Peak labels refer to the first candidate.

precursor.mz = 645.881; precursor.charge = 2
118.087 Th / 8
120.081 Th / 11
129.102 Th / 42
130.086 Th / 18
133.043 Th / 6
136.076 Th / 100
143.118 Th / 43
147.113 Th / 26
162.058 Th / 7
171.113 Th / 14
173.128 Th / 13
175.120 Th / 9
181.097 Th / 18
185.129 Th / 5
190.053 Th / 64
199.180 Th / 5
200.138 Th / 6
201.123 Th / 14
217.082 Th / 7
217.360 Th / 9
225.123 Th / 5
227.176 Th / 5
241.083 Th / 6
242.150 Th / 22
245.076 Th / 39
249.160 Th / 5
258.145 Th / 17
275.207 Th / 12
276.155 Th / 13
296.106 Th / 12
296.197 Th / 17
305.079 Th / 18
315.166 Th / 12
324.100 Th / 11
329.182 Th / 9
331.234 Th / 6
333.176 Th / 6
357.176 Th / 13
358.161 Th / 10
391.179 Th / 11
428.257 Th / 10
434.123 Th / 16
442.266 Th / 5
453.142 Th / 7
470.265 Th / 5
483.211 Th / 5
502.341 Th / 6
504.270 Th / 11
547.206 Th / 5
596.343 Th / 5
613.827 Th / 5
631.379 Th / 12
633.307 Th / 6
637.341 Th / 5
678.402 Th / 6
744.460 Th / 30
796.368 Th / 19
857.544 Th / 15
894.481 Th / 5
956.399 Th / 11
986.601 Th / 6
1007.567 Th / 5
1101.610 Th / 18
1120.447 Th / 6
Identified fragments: 175.120 y1, 428.257 y4, 678.402 y6, 894.481 y8, 1007.567 y9, 596.343 y11^2, 171.113 b2, 143.118 a2
Call: VAILTDHLGPVR
Certainty: 90%
Lower-ranked matches: -
Bonds covered: 7 of 11
Protein match: Uncharacterized protein (H312_01971, A0A059F0Y3)
Protein positions: 45-56
Taxon: Anncaliia algerae
Measured neutral mass: 1289.747 Da
Residues whose order the peaks leave open: T5-D6, H7-L8, G9-V11

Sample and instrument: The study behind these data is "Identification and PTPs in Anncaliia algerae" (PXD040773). Biological source: Anncaliia algerae. Recorded for this sample: material: purified polar tubes from germinated spores; extract: 2.5% SDS extract. Enzyme used for proteolysis: trypsin. Fragmentation was carried out by HCD, with Q Exactive HF as the instrument.